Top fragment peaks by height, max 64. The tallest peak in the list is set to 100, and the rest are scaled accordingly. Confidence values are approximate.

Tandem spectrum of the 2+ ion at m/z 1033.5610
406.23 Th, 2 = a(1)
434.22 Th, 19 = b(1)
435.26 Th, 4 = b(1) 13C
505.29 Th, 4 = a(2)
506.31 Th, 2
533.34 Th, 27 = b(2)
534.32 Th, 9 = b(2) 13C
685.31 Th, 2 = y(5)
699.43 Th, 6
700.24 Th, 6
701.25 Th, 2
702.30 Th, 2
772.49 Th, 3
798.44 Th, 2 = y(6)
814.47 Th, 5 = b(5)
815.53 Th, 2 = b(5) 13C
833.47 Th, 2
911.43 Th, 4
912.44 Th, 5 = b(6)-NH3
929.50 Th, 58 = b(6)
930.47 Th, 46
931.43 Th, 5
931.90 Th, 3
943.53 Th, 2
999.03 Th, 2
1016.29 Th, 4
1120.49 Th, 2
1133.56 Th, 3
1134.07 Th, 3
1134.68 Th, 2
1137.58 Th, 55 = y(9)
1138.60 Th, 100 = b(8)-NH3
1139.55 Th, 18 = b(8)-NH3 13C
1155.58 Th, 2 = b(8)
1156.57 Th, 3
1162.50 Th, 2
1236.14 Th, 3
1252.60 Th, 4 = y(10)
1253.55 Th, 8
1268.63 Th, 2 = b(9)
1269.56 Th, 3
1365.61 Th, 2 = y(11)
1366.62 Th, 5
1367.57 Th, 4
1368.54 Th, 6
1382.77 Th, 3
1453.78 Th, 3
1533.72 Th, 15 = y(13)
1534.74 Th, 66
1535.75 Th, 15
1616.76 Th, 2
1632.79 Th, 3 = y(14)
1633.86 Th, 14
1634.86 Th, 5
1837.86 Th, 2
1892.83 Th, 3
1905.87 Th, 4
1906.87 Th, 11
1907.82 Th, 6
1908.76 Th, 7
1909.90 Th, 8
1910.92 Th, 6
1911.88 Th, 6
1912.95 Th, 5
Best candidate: [TMTpro]-EVPALDPELIAYFER, 99%
Modifications: a TMTpro tag on the N-terminus
Chemical formula: C90[13C]7H149N19[15N]2O28
Monoisotopic mass: 2065.1056 Da
Mass error: +0.9 ppm
Explained intensity: 53%
Bonds covered: 8 of 14
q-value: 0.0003
Source protein: Oxidoreductase with transcriptional repressor domain (KY5_7169, A0A291QKY2)
Organism: Streptomyces formicae
Order not fixed by the main ion series: P3-A4, P7-E8, A11-R15

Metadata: Biological source: Streptomyces formicae. Experimental condition: material: whole-cell biomass; medium: SFM agar; time: 5 days growth. The peptides come from proteins digested with trypsin. Peptides were fragmented with CID and the spectra were recorded on Orbitrap Eclipse. Fragment masses are of low resolution, good to about 0.5 m/z.